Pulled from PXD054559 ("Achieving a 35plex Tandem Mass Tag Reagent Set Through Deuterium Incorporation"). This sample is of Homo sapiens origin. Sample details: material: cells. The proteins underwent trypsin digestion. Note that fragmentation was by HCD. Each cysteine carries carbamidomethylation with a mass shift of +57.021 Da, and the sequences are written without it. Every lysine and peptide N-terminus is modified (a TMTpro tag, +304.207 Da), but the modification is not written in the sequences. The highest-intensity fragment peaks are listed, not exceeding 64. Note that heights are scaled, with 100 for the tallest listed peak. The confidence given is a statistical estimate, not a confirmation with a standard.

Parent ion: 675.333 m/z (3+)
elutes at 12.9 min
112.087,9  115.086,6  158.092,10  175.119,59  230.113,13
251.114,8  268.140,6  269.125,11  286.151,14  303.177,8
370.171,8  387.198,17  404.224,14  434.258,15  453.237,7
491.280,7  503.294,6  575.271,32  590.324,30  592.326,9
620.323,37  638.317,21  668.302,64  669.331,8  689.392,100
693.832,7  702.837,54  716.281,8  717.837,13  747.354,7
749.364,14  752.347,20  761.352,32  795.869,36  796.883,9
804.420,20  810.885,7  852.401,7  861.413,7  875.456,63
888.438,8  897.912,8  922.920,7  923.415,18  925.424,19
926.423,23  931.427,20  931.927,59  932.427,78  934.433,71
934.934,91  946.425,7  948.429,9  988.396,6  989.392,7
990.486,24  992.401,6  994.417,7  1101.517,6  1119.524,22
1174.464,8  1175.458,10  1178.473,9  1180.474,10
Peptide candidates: {"EGEEREDADVSVTQR": 0.99}
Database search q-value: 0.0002; Species: Homo sapiens; Order not shown by the fragments: none
Peaks accounted for: [(175.119, "y1"), (303.177, "y2"), (404.224, "y3"), (503.294, "y4"), (590.324, "y5"), (689.392, "y6"), (804.420, "y7"), (875.456, "y8"), (990.486, "y9"), (1119.524, "y10"), (638.317, "y11 2+"), (702.837, "y12 2+"), (795.869, "y14 2+"), (434.258, "b1"), (491.280, "b2"), (620.323, "b3"), (749.364, "b4"), (453.237, "b5 2+"), (575.271, "b7 2+"), (668.302, "b9 2+"), (717.837, "b10 2+"), (761.352, "b11 2+"), (810.885, "b12 2+"), (861.413, "b13 2+"), (158.092, "y1-NH3"), (286.151, "y2-NH3"), (387.198, "y3-NH3"), (1101.517, "y10-H2O"), (693.832, "y12-H2O 2+"), (888.438, "b5-NH3"), (752.347, "b11-H2O 2+"), (852.401, "b13-H2O 2+"), (592.326, "a3"), (669.331, "prec-H2O 3+"), (230.113, "int(TQ)"), (112.087, "imm(R-NH3)")]